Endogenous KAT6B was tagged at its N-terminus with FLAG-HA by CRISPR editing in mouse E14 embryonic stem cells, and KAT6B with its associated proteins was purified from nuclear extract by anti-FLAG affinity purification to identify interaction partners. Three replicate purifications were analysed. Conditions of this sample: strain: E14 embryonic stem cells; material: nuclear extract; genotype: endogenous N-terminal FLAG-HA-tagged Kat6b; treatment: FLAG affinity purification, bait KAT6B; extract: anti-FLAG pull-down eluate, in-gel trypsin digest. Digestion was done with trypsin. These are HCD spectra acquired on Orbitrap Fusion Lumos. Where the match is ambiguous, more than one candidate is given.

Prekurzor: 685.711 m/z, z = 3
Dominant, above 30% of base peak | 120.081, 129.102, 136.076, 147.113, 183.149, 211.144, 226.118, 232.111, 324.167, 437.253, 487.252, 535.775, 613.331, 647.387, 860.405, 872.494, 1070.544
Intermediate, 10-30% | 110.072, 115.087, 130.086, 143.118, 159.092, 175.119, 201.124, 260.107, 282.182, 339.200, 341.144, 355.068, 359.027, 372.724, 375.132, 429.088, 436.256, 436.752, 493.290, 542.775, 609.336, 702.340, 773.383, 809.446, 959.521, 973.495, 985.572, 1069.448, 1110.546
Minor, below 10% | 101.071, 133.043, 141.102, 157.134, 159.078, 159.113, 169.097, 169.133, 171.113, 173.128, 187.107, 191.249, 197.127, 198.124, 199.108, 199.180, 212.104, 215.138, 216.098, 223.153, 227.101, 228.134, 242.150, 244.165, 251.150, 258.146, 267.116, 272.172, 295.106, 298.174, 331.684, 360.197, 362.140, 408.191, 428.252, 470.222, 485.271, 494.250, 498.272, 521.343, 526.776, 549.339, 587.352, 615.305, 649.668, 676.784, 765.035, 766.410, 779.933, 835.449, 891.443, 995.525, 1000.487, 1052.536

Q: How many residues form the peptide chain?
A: 19 amino acid residues.

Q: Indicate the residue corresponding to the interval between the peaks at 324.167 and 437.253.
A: That is a gap of 113.086, so it matches leucine or isoleucine (L/I) (residue mass 113.084).

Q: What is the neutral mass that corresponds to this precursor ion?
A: Neutral mass: 2054.111 Da; formula: (m/z − 1.00728) × 3.

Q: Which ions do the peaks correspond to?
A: 147.113 is y(1) | 487.252 is y(4) | 615.305 is y(5) | 702.340 is y(6) | 773.383 is y(7) | 860.405 is y(8) | 973.495 is y(9) | 1070.544 is y(10) | 535.775 is y(10)(2+) | 187.107 is b(2) | 324.167 is b(3) | 437.253 is b(4) | 647.387 is b(6) | 372.724 is b(7)(2+) | 872.494 is b(8) | 436.752 is b(8)(2+) | 985.572 is b(9) | 493.290 is b(9)(2+) | 129.102 is y(1)-H2O | 130.086 is y(1)-NH3 | 258.146 is y(2)-H2O | 470.222 is y(4)-NH3 | 1052.536 is y(10)-H2O | 526.776 is y(10)-H2O(2+) | 169.097 is b(2)-H2O | 159.113 is a(2) | 159.078 is int SA | 173.128 is int LS-CO | 183.149 is int IP-CO | 198.124 is int PQ-CO | 201.124 is int LS | 211.144 is int IP | 212.104 is int PN | 216.098 is int SQ | 223.153 is int HI-CO | 226.118 is int PQ | 242.150 is int QL | 251.150 is int HI | 298.174 is int PLS | 339.200 is int LPQ | 341.144 is int PNE | 436.256 is int PLPQ | 549.339 is int PLPQL | 101.071 is immonium Q | 110.072 is immonium H

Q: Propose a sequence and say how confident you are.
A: SVHIPLPQLPLSASQPNEK (very high)

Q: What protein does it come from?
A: FAST kinase domain-containing protein 2, mitochondrial (Fastkd2, Q922E6), residues 542 to 560 (shared; other genes: 1).

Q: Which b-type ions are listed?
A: b2, b3, b4, b6, b7, b8 and b9.

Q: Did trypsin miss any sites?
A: There are none.